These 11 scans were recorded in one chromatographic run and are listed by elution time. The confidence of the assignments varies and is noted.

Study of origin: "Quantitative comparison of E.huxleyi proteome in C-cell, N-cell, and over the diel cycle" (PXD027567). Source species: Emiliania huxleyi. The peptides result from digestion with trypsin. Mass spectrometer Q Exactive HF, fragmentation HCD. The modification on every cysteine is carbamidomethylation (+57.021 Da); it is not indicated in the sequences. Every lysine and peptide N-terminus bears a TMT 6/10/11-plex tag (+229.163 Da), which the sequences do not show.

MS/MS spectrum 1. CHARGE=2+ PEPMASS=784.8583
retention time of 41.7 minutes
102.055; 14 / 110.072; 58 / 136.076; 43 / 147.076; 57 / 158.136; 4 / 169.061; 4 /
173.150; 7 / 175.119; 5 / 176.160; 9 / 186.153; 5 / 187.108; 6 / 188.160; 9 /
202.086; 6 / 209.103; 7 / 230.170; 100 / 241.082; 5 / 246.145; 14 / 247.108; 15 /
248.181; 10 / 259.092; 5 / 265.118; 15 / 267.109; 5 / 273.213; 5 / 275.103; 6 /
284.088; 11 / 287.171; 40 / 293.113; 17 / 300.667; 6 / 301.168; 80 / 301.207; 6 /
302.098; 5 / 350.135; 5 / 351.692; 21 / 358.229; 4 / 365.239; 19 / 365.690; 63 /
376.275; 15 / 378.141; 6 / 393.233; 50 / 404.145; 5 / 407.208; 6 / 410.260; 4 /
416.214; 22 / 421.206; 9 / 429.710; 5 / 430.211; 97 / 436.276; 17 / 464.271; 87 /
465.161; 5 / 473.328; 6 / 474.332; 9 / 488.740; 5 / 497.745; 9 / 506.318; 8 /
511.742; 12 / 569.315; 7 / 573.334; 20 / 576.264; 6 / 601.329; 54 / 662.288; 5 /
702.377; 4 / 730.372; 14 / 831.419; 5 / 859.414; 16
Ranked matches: not identified

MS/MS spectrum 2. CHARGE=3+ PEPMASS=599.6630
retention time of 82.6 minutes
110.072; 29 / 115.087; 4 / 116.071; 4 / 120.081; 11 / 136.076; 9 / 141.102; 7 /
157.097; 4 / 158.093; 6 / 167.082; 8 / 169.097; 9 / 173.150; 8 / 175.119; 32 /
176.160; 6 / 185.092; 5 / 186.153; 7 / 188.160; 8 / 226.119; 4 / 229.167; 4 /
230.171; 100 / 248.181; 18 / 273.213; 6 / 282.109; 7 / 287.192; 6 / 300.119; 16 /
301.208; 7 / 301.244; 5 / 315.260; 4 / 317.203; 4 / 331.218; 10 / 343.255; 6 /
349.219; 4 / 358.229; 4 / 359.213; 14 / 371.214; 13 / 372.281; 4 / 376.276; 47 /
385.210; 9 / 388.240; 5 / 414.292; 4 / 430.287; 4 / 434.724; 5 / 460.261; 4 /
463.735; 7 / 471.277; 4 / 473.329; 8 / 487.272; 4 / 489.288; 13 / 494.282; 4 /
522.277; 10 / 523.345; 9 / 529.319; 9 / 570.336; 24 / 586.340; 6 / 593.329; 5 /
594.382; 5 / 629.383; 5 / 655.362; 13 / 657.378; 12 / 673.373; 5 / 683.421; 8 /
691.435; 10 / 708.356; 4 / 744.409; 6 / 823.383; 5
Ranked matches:
* ASTPSAAPSDIPAVQR, probability 98%
PTMs: only the fixed ones
Monoisotopic mass: 1795.9631 Da
Precursor error: +2.3 ppm
Matched intensity: 40%
Protein: Glucokinase (EMIHUDRAFT_464599, R1BWK2)
Protein's organism: Emiliania huxleyi
Order not fixed by the main ion series: A7-D10, P12-Q15
Explained peaks:
y(1)	175.12
y(5)	570.34
y(6)	683.42
b(1)	301.21
b(2)	388.24
b(3)	489.29
b(4)	586.34
b(5)	673.37
b(6)	744.41
y(1)-NH3	158.09
b(3)-H2O	471.28
b(5)-H2O	655.36
a(1)	273.21
int. PSD-H2O	282.11
int. PSD	300.12
intact tag	230.17

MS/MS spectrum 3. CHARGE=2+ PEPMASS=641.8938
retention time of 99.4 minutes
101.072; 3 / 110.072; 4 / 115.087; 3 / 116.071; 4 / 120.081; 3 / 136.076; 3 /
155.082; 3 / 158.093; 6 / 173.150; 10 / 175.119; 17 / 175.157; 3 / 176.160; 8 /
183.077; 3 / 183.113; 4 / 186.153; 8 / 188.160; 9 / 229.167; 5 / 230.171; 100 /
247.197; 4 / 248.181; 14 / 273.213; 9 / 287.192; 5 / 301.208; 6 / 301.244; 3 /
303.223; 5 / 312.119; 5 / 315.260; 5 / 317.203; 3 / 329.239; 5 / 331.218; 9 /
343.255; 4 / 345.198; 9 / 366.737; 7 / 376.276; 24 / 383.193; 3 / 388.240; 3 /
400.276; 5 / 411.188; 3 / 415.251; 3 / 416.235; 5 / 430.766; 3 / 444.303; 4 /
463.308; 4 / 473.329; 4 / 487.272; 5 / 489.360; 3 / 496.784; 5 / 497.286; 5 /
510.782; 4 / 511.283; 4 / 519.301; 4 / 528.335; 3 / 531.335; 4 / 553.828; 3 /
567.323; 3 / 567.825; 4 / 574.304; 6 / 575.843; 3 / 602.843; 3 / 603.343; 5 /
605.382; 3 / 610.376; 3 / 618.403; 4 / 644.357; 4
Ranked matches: unidentified

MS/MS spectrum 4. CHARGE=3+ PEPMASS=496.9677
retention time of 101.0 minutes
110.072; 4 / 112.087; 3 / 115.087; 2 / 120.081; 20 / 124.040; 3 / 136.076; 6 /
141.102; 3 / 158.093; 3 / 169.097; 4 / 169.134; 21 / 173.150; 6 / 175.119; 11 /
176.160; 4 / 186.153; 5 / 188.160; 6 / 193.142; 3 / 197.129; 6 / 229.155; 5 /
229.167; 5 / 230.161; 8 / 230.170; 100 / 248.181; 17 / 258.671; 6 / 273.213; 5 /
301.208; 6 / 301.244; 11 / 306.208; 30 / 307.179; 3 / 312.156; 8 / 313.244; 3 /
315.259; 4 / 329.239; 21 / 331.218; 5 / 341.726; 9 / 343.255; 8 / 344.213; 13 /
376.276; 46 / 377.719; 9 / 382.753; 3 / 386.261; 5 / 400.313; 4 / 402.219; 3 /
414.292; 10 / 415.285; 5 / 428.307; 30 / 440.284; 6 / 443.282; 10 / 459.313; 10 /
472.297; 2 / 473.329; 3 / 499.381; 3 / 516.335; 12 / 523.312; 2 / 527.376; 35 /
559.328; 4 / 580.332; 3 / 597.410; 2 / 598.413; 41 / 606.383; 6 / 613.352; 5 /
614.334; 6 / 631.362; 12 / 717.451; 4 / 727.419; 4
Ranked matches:
* VVVAPVDGM(ox)K, probability 90%
PTMs: oxidation on M9
Monoisotopic mass: 1487.8787 Da
Precursor error: +1.7 ppm
Matched intensity: 51%
Protein: Peptidylprolyl isomerase (EHUX00137_LOCUS47336, R1ENQ7)
Protein's organism: Emiliania huxleyi
Order not fixed by the main ion series: P5-D7
Explained peaks:
y(1)	376.28
y(2)	523.31
y(3)	580.33
b(1)	329.24
b(2)	428.31
b(3)	527.38
b(4)	598.41
y(2)-CH4SO	459.31
y(3)-CH4SO	516.34
y(4)-CH4SO	631.36
a(1)	301.24
a(2)	400.31
a(3)	499.38
int. PVD	312.16
intact tag	230.17

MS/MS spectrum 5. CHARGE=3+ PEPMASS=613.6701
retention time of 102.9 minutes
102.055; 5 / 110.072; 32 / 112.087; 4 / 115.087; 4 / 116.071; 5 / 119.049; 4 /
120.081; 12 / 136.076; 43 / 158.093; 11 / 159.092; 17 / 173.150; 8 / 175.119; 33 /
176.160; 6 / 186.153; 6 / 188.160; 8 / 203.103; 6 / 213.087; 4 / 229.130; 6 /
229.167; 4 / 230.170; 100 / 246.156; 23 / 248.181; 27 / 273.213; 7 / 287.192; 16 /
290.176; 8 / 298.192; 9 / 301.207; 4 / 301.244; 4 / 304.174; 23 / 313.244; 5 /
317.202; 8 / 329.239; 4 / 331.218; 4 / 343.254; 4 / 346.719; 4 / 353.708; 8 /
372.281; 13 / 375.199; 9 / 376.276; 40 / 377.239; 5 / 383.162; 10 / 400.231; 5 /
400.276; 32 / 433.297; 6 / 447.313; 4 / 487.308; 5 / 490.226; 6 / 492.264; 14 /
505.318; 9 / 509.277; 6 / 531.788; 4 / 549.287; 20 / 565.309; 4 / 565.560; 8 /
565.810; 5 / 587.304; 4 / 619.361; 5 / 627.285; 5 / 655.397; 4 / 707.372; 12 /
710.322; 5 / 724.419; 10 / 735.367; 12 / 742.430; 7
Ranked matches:
* GIPTGSVYDTNEK, probability 90%
PTMs: only the fixed ones
Monoisotopic mass: 1837.9827 Da
Precursor error: +3.1 ppm
Matched intensity: 42%
Order not fixed by the main ion series: P3-G5, V7-T10
Explained peaks:
y(1)	376.28
y(2)	505.32
y(3)	619.36
y(7)++	549.29
b(1)	287.19
b(2)	400.28
b(5)	655.40
b(6)	742.43
y(2)-H2O	487.31
b(6)-H2O	724.42
a(2)	372.28
immonium E	102.06
immonium Y	136.08
intact tag	230.17

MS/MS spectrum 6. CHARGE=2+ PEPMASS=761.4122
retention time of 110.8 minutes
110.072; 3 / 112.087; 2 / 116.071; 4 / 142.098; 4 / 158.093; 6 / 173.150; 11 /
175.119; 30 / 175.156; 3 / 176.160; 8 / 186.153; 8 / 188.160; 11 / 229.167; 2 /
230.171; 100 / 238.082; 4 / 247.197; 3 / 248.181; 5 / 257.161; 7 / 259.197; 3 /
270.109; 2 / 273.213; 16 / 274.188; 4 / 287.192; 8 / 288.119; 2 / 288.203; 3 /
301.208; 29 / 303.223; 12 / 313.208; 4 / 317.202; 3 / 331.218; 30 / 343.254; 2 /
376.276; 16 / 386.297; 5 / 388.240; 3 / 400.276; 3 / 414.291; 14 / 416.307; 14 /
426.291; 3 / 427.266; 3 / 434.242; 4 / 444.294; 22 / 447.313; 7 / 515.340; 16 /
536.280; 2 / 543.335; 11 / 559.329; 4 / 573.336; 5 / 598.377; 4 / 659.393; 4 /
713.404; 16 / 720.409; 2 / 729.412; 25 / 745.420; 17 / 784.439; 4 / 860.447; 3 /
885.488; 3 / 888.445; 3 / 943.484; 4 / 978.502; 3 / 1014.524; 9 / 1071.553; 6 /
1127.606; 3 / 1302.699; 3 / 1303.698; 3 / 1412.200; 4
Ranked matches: not identified

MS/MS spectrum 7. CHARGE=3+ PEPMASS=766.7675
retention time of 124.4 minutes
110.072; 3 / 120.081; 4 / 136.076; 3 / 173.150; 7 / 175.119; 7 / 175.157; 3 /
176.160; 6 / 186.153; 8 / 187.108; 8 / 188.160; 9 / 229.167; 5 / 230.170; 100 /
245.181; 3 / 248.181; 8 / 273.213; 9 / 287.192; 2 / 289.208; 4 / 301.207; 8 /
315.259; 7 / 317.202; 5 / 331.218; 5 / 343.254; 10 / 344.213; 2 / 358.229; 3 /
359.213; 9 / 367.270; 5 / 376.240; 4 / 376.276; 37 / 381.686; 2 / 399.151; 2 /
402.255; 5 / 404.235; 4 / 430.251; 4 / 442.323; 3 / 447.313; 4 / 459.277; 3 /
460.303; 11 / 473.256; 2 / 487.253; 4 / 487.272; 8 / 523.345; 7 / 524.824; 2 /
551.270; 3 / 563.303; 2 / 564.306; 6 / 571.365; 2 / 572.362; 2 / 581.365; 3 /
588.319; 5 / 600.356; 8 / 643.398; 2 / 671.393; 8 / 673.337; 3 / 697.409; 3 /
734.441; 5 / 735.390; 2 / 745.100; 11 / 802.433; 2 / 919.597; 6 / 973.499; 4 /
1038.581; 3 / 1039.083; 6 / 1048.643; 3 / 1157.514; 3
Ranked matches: unidentified

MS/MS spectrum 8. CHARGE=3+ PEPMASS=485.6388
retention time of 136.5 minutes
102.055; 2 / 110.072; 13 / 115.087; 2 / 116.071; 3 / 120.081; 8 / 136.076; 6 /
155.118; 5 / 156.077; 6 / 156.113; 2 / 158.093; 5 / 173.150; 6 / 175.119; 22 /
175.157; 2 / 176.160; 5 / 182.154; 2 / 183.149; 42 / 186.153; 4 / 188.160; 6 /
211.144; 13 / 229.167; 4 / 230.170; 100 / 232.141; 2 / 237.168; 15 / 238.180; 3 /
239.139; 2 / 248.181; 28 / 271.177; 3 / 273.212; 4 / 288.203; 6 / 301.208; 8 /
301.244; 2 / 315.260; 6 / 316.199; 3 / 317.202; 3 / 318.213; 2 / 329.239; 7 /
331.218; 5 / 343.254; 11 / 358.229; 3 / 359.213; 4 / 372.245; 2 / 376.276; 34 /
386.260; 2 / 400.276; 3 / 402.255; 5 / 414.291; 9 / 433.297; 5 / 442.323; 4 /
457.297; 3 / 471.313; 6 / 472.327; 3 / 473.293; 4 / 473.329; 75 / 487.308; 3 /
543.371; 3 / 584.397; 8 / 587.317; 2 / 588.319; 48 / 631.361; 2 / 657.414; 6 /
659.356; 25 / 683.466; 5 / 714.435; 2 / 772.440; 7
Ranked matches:
* TAADALPIPK, probability 98%
PTMs: only the fixed ones
Monoisotopic mass: 1453.8910 Da
Precursor error: +2.4 ppm
Matched intensity: 51%
Protein: Malate dehydrogenase (EMIHUDRAFT_447446, R1E2S1)
Protein's organism: Emiliania huxleyi
Order not fixed by the main ion series: P7-I8
Explained peaks:
y(1)	376.28
y(2)	473.33
y(2)++	237.17
y(4)	683.47
b(1)	331.22
b(2)	402.26
b(3)	473.29
b(4)	588.32
b(5)	659.36
b(6)	772.44
a(5)	631.36
intact tag	230.17

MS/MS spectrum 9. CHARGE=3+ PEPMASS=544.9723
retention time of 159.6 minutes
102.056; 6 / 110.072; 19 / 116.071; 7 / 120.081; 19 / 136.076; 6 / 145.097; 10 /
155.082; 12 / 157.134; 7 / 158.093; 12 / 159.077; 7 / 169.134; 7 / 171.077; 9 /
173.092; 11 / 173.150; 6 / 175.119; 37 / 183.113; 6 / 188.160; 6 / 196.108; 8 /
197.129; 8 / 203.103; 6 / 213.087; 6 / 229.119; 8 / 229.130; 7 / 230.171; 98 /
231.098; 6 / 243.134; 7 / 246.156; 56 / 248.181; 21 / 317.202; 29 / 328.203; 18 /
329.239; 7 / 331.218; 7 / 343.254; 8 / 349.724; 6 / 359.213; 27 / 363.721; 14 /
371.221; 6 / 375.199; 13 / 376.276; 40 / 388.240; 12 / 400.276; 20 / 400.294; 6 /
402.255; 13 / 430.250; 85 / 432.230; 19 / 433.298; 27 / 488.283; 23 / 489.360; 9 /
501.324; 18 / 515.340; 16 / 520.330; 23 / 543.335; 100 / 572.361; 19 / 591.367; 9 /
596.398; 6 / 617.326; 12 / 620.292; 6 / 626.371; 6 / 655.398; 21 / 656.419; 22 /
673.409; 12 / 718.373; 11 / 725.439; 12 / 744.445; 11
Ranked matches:
* EALLSTATELEAR, probability 99%
PTMs: only the fixed ones
Monoisotopic mass: 1631.8933 Da
Precursor error: +1.1 ppm
Matched intensity: 55%
Order not fixed by the main ion series: S5-A7
Explained peaks:
y(1)	175.12
y(2)	246.16
y(3)	375.20
y(4)	488.28
y(5)	617.33
y(6)	718.37
b(1)	359.21
b(2)	430.25
b(3)	543.34
b(4)	656.42
y(1)-NH3	158.09
y(2)-NH3	229.13
b(5)-H2O	725.44
a(1)	331.22
a(2)	402.26
a(3)	515.34
int. TA-CO	145.10
int. TA-H2O	155.08
int. TA	173.09
int. TE-CO	203.10
int. TE-H2O	213.09
int. TE	231.10
int. EL	243.13
immonium E	102.06
intact tag	230.17
Apparently also in the isolation window: SAIATALDAASGK, 3+, precursor 545.32. Ions: y(1) 376.28, b(2) 388.24, y(2) 433.30, b(3) 501.32, y(3) 520.33, b(4) 572.36, y(4) 591.37, b(5) 673.41, b(6) 744.45

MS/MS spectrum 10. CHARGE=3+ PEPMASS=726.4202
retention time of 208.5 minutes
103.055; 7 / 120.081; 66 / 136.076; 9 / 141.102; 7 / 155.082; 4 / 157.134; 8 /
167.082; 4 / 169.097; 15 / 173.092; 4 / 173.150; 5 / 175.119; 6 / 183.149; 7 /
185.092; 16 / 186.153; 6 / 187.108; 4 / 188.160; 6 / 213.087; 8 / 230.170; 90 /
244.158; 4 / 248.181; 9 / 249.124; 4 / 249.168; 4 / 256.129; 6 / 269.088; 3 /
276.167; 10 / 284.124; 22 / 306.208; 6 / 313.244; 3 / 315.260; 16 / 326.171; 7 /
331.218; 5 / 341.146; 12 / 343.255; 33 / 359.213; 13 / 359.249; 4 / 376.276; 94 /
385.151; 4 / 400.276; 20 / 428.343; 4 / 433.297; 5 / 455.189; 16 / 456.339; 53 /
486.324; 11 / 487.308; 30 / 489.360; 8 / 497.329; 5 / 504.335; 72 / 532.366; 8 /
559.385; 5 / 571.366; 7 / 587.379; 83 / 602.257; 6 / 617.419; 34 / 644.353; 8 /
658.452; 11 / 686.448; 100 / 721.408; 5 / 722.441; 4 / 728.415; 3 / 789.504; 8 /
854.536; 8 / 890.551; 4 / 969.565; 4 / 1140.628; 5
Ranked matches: unassigned

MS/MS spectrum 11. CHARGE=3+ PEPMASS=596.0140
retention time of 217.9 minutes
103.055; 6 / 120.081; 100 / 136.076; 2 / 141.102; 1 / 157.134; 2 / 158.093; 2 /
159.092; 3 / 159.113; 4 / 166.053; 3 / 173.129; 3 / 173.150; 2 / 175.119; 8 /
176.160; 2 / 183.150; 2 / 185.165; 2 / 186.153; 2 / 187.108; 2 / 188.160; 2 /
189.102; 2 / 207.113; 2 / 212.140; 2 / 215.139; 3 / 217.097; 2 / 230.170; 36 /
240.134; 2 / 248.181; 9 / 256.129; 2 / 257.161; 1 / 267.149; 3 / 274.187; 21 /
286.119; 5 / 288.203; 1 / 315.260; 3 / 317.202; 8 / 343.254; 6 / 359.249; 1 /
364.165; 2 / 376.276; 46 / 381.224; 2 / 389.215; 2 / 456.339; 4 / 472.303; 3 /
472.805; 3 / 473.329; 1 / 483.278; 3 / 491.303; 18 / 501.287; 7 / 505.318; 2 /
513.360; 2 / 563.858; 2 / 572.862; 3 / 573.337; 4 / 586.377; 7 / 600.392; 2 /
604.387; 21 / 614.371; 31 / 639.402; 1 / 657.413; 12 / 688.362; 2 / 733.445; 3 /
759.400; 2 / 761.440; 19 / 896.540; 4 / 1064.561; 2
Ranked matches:
* LIGSGLGSIADAIDVR, probability 99%
PTMs: only the fixed ones
Monoisotopic mass: 1785.0199 Da
Precursor error: +0.1 ppm
Matched intensity: 24%
Order not fixed by the main ion series: L6-I9, A12-I13
Explained peaks:
y(1)	175.12
y(2)	274.19
y(3)	389.22
y(5)	573.34
y(6)	688.36
y(7)	759.40
b(1)	343.25
b(2)	456.34
b(3)	513.36
b(4)	600.39
b(5)	657.41
y(1)-NH3	158.09
y(2)-NH3	257.16
b(5)-H2O	639.40
b(8)-H2O	896.54
a(1)	315.26
intact tag	230.17